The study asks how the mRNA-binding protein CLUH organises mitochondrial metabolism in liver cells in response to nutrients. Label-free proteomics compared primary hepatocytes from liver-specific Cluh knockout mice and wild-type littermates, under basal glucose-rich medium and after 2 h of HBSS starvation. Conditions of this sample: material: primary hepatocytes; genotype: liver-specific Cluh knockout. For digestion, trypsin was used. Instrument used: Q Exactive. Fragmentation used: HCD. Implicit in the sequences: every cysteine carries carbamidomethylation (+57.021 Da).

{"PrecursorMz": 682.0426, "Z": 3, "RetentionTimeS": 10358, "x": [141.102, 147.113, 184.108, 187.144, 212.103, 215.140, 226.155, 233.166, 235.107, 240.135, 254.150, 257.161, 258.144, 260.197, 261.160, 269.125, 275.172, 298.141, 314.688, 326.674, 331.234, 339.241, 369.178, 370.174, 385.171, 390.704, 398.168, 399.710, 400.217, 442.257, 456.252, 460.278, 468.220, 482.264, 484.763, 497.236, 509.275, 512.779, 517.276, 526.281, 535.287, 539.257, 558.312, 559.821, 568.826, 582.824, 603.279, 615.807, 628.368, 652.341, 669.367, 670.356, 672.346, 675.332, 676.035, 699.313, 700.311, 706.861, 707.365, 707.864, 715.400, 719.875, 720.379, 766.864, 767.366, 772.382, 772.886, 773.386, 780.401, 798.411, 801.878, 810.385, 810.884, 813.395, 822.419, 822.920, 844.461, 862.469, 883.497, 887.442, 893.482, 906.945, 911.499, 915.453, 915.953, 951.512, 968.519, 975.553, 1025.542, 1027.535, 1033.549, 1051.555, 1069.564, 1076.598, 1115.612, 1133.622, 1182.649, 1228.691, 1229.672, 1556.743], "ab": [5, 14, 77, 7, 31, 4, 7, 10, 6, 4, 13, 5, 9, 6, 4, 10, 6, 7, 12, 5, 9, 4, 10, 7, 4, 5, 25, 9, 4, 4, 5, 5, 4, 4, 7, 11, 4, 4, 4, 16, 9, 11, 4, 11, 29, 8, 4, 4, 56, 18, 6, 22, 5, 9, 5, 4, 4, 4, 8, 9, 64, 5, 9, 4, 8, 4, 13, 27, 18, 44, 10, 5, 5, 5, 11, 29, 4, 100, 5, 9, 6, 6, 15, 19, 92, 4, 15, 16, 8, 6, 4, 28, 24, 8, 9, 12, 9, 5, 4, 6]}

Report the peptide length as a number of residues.
Its length is 19 residues.

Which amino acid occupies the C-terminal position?
Lysine, symbol K.

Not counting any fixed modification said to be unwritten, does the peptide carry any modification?
The answer is no.

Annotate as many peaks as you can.
862.47 -> y8 | 715.40 -> y7 | 628.37 -> y6 | 798.41 -> b7 | 1051.56 -> b10-H2O | 1069.56 -> b10 | 670.36 -> b6 | 780.40 -> b7-H2O | 652.34 -> b6-H2O | 975.55 -> y9 | 526.28 -> b10-H2O++ | 911.50 -> b8 | 968.52 -> b9 | 147.11 -> y1 | 1133.62 -> y11 | 314.69 -> y6++ | 539.26 -> b5-H2O | 369.18 -> int(PAEA) | 233.17 -> int(LF-CO) | 1182.65 -> b11 | 535.29 -> b10++ | 399.71 -> b7++ | 331.23 -> y3 | 1115.61 -> y11-H2O | 582.82 -> b11-H2O++ | 1076.60 -> y10 | 484.76 -> b9++ | 298.14 -> int(PAE) | 187.14 -> int(TL-CO) | 235.11 -> b4-NH3++ | 260.20 -> y2 | 893.48 -> b8-H2O | 460.28 -> y4 | 326.67 -> b6-H2O++ | 390.70 -> b7-H2O++ | 676.04 -> precursor-H2O+++ | 883.50 -> a8 | 1228.69 -> y12-H2O | 456.25 -> b8++ | 482.26 -> int(PAEAL) | 261.16 -> int(LF) | 844.46 -> y8-H2O | 385.17 -> int(SPAE) | 1229.67 -> y12-NH3 | 468.22 -> b4-H2O | 215.14 -> int(TL) | 400.22 -> int(QLGT) | 558.31 -> y11-H2O++

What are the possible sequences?
EAERALQLGTLFSPAEALK (99%)

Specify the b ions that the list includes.
b6, b7, b8, b9, b10 and b11.

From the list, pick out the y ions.
y1, y2, y3, y4, y6, y7, y8, y9, y10 and y11.

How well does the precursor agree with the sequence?
Taking 682.0406 as the calculated m/z, the error equals +2.9 ppm.